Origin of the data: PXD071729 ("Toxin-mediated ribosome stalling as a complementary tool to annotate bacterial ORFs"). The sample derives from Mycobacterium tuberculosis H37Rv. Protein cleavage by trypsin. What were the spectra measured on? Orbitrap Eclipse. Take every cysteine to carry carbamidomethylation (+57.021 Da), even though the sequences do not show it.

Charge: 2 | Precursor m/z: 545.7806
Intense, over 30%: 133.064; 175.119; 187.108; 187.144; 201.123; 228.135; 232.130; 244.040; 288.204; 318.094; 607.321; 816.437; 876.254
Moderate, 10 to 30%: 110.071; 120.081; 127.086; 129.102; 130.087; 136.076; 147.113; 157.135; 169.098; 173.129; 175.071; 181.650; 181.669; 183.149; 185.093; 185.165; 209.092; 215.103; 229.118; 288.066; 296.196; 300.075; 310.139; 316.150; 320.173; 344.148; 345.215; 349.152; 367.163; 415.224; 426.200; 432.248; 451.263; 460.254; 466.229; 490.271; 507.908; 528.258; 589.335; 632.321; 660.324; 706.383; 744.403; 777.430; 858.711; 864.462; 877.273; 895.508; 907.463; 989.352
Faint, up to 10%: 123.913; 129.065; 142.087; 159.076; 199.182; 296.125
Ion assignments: 175.119 y1 +R | 288.204 y2 +L | 460.254 y4 +GD | 607.321 y5 +F | 706.383 y6 +V | 777.430 y7 +A | 864.462 y8 +S | 209.092 b2-H2O | 296.125 b3-H2O | 367.163 b4-H2O | 466.229 b5-H2O | 120.081 imm. F
Putative IDs:
  EPSAVFGDLR 99%
Matched intensity: 23% | Bond coverage: 7 of 9 | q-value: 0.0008 | From protein: Uncharacterized glycosyltransferase Rv1514c (Rv1514c, P9WMX9) | Protein's organism: Mycobacterium tuberculosis | Observed mass: 1089.547 Da | Order not fixed by the main ion series: E1-P2, G7-D8